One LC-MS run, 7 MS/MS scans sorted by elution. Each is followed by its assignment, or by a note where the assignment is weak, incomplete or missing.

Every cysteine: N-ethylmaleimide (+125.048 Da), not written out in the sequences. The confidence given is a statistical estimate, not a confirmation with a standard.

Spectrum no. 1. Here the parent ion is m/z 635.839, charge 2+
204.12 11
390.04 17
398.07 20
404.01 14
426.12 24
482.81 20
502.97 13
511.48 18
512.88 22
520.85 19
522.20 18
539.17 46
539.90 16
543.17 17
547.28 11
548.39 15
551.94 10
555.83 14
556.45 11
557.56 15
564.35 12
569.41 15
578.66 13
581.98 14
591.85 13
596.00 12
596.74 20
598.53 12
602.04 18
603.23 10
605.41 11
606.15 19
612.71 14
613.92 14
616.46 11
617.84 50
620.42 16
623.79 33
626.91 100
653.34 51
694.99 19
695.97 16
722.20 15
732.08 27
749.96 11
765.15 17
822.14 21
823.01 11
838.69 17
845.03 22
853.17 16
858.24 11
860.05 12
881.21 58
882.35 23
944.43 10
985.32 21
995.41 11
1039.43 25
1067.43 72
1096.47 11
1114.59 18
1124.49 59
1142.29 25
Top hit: RVAVLNCWGK, probability 0.99
Calculated mass: 1269.6652 Da; Stretches of unproven order: V2-A3
Marked peaks: 204.12 y2, 390.04 y3, 398.07 a4, 426.12 b4, 522.20 b5-NH3, 539.17 b5, 617.84 y4, 626.91 precursor-H2O^2, 653.34 b6, 732.08 y5, 881.21 b7, 882.35 b7 13C, 944.43 y7, 1067.43 b8, 1114.59 y9, 1124.49 b9

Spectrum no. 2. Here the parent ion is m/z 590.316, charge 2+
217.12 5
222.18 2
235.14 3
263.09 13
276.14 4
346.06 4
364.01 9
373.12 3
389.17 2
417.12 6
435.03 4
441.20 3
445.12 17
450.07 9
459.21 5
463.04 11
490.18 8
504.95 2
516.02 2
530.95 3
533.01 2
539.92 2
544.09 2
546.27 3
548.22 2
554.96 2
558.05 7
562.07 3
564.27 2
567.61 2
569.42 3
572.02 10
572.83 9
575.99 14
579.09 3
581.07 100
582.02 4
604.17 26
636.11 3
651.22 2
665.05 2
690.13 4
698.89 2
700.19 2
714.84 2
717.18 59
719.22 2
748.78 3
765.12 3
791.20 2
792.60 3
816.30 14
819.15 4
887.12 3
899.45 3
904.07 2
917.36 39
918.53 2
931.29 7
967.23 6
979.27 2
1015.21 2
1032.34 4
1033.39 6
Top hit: FDTVLNTLEK, probability 0.99
Calculated mass: 1178.6183 Da; Stretches of unproven order: none
Marked peaks: 263.09 b2, 276.14 y2, 346.06 b3-H2O, 364.01 b3, 389.17 y3, 435.03 a4, 445.12 b4-H2O, 450.07 y8-H2O^2, 459.21 y8^2, 463.04 b4, 490.18 y4, 558.05 b5-H2O, 581.07 precursor-H2O^2, 604.17 y5, 690.13 b6, 700.19 y6-NH3, 717.18 y6, 791.20 b7, 816.30 y7, 899.45 y8-H2O, 917.36 y8, 918.53 y8 13C, 1032.34 y9, 1033.39 b9

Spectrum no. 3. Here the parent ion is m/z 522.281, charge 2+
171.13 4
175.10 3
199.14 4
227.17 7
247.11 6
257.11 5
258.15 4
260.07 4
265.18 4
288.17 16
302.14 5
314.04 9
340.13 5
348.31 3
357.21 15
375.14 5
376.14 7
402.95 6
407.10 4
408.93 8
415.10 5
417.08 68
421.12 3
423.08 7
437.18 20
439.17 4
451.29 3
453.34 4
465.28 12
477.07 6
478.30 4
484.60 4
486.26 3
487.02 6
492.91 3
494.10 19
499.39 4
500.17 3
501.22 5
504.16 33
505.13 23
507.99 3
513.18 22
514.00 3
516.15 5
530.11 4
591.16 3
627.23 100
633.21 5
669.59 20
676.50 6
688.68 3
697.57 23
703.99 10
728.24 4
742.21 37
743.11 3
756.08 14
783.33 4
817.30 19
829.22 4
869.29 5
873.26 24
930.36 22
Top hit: IATCLELR, probability 0.45 or anything else, probability 0.55
Marked peaks: 175.10 y1, 288.17 y2, 417.08 y3, 530.11 y4, 627.23 b5, 756.08 b6, 869.29 b7, 930.36 y7

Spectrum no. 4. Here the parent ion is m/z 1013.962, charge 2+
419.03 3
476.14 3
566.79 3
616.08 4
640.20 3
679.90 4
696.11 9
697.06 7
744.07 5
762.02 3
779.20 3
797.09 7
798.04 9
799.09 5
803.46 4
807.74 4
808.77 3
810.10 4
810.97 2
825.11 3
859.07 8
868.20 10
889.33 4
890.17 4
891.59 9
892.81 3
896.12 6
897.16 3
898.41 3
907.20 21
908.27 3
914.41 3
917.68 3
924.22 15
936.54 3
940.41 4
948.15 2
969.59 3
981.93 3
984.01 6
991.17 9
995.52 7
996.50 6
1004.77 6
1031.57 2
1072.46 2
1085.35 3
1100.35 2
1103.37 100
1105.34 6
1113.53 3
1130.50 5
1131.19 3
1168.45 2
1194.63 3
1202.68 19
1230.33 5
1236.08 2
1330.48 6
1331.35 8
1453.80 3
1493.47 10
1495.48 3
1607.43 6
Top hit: YQQNYQVPFYESDAFK, probability 0.99
Calculated mass: 2025.9109 Da; Stretches of unproven order: Y1-Q2, P8-F9, E11-K16
Marked peaks: 696.11 y6, 797.09 a6, 825.11 b6, 859.07 y7, 868.20 y14^2, 896.12 a7, 907.20 b7-NH3, 908.27 b7-NH3 13C, 924.22 b7, 1004.77 precursor-H2O^2, 1085.35 y9-H2O, 1103.37 y9, 1168.45 b9, 1202.68 y10, 1330.48 y11, 1331.35 b10, 1493.47 y12, 1607.43 y13

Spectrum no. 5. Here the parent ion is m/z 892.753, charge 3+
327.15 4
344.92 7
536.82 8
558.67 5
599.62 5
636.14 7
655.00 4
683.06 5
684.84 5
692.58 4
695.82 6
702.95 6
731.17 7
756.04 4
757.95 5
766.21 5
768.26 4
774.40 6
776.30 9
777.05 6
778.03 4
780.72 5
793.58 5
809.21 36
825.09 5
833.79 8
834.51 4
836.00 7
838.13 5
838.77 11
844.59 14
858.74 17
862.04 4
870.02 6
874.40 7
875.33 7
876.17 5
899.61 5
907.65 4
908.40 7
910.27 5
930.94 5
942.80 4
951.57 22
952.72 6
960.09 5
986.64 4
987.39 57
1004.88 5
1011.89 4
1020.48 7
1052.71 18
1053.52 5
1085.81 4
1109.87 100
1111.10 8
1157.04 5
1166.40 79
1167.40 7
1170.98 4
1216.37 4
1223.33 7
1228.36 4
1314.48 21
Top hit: SGSIINMASVVGVHGNAGQCNYSASK, probability 0.90
Calculated mass: 2675.2432 Da; Stretches of unproven order: S1-S3, N6-M7, G12-K26
Marked peaks: 327.15 b4-H2O, 774.40 b8, 809.21 y15^2, 838.77 y24-H2O^3, 858.74 y16^2, 908.40 y17^2, 987.39 y19^2, 1052.71 b21-H2O^2 or y20^2, 1109.87 y21^2, 1166.40 y22^2, 1223.33 y23^2

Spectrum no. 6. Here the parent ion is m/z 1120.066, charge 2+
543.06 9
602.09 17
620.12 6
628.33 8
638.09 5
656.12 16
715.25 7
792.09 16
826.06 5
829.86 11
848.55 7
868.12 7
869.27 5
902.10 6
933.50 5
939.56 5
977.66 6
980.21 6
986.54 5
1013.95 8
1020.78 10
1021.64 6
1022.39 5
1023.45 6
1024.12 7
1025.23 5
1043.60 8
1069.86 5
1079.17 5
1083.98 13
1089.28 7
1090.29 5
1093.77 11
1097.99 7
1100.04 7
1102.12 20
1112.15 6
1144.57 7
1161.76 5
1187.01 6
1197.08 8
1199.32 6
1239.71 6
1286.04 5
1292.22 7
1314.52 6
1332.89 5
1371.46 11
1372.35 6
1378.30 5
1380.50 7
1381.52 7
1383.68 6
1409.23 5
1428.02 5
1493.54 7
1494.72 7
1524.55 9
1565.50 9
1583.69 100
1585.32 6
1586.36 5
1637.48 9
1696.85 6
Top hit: IVGSGEIPDGWQGLDIGPETAK, probability 0.90
Calculated mass: 2238.1168 Da; Stretches of unproven order: I1-V2, G3-E6, P8-D9, W11-D15, G17-K22
Marked peaks: 543.06 b6, 602.09 y6, 638.09 b7-H2O, 656.12 b7, 715.25 y7, 792.09 y15^2, 868.12 b9, 869.27 b9 13C, 1013.95 y20^2, 1314.52 y12, 1371.46 y13, 1372.35 y13 13C, 1524.55 b15, 1565.50 y15-H2O, 1583.69 y15, 1637.48 b16

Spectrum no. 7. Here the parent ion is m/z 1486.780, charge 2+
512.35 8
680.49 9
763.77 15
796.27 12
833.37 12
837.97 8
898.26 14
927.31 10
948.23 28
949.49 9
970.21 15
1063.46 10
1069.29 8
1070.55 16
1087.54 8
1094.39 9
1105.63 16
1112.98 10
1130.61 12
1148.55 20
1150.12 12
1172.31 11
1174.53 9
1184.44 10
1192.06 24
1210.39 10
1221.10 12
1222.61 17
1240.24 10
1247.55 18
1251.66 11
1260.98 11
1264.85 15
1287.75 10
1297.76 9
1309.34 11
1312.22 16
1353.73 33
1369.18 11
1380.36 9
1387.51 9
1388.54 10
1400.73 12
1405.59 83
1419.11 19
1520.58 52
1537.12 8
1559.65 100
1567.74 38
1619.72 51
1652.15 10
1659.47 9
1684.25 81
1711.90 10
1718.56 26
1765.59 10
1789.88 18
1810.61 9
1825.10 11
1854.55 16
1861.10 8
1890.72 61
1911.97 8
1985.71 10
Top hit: IPTPTGSTTILTAVVDGTVTVDQINEAMK, probability 0.90
Calculated mass: 2971.5424 Da; Stretches of unproven order: I1-L11, G17-T18, T20-V21, Q23-K29
Marked peaks: 833.37 y7, 948.23 y8, 1148.55 y10, 1247.55 y11, 1353.73 b14, 1387.51 y13-H2O, 1388.54 y13-NH3, 1405.59 y13, 1520.58 y14, 1567.74 b16, 1619.72 y15, 1718.56 y16, 1789.88 y17, 1825.10 b19, 1890.72 y18

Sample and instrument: Protease used: trypsin. Spectra from Orbitrap Fusion Lumos, fragmentation method CID. Low-resolution MS/MS; allow 0.5 m/z on fragment masses.